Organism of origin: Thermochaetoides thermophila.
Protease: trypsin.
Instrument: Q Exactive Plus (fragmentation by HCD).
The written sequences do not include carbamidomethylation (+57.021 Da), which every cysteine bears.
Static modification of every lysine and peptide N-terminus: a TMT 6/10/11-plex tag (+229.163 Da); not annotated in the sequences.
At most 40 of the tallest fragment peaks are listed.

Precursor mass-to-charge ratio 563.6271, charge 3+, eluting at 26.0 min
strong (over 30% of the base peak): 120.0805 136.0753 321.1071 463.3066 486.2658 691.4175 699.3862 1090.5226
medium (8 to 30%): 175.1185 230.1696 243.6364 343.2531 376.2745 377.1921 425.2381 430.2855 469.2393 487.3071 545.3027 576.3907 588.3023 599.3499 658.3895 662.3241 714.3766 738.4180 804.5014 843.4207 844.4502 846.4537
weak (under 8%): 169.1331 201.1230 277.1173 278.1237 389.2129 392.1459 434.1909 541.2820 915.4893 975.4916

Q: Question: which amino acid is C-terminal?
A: Arginine (R)

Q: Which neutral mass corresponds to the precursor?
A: By the relation M = (m/z − 1.00728) × 3, M is 1687.859 Da.

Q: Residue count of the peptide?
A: Number of residues: 13.

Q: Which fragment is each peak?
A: 699.3862 -> b5+, 486.2658 -> y4+, 120.0805 -> F immonium, 1090.5226 -> b8+, 714.3766 -> y6+, 487.3071 -> b3+, 175.1185 -> y1+, 599.3499 -> y5+, 846.4537 -> b6+, 243.6364 -> y4++, 230.1696 -> cleaved tag, 343.2531 -> b1+, 843.4207 -> y7+, 425.2381 -> DIPV internal, 430.2855 -> b2+, 469.2393 -> y4-NH3+, 389.2129 -> y3+, 277.1173 -> FE internal, 975.4916 -> b7+, 392.1459 -> DFE internal

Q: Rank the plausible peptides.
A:
- LSGPDFEDIPVDR (99%)

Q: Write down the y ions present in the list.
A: y1, y3, y4, y5, y6 and y7.

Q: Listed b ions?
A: b1, b2, b3, b5, b6, b7 and b8.

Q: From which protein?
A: Ubiquitin-like protein (CTHT_0058630, G0SCW7, Chaetomium thermophilum), residues 45 to 57.

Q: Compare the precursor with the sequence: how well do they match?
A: By calculation the m/z is 563.6279, which means an error of -1.5 ppm.